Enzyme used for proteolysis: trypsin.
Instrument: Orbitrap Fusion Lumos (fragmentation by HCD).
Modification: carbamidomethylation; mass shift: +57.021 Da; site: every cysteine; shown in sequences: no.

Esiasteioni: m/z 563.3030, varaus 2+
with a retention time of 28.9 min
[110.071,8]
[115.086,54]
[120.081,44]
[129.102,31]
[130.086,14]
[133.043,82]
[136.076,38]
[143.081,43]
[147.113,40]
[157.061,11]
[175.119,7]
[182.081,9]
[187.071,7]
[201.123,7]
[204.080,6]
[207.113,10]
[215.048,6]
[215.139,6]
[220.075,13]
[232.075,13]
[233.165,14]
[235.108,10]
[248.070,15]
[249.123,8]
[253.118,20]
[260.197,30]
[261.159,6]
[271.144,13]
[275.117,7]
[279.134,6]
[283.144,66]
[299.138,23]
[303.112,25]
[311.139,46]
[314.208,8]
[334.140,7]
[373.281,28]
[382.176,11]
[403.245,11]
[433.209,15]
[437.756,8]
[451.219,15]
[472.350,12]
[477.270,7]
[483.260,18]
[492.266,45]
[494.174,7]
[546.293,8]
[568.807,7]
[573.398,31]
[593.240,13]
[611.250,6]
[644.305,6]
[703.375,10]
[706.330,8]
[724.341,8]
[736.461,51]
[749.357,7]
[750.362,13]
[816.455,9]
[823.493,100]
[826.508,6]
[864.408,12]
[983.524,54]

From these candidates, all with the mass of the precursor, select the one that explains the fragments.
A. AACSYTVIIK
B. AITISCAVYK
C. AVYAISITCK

A, i.e. AACSYTVIIK. Matching b and y ions: 11 for A, 1 for B and 1 for C.

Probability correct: 0.99
Fragment annotation: {"115.09": "a2", "129.10": "y1-18", "130.09": "y1-17", "133.04": "imm C(cam)", "136.08": "imm Y", "143.08": "b2", "147.11": "y1", "201.12": "TV internal", "204.08": "AC-28 internal", "220.08": "CS-28 internal", "232.08": "AC internal", "248.07": "CS internal", "260.20": "y2", "275.12": "a3", "303.11": "b3", "314.21": "TVI internal", "373.28": "y3", "403.25": "y7-18(2+)", "451.22": "SYTV internal", "472.35": "y4", "477.27": "YTVI internal", "483.26": "y8-18(2+)", "492.27": "y8(2+)", "573.40": "y5", "736.46": "y6", "823.49": "y7", "983.52": "y8"}